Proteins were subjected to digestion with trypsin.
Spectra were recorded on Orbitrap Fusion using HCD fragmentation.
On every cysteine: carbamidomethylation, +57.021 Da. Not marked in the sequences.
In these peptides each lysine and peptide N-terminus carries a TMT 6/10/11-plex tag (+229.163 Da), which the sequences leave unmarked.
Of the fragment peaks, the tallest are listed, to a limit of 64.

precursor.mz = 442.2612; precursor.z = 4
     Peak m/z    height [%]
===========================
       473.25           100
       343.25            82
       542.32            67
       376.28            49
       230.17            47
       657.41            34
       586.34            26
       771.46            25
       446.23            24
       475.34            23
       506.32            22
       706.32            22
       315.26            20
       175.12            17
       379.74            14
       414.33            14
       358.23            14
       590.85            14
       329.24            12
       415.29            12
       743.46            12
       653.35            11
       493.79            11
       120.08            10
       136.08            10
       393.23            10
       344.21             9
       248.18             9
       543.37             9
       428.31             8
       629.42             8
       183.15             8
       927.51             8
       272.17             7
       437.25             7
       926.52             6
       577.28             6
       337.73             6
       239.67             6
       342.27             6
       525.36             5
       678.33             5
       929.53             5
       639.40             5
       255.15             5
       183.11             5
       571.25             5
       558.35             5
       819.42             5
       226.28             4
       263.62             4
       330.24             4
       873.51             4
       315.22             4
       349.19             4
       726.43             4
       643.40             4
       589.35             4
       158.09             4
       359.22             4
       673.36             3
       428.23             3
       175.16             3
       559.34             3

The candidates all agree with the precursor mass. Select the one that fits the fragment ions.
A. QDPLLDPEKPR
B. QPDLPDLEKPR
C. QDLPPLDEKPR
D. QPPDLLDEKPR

C fits best.

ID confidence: high
Ions assigned: {"175.12": "y1", "272.17": "y2", "629.42": "y3", "315.22": "y3^2", "379.74": "y4^2", "437.25": "y5^2", "493.79": "y6^2", "542.32": "y7^2", "590.85": "y8^2", "358.23": "b1", "473.25": "b2", "586.34": "b3", "158.09": "y1-NH3", "255.15": "y2-NH3", "330.24": "a1", "558.35": "a3", "230.17": "cleaved tag"}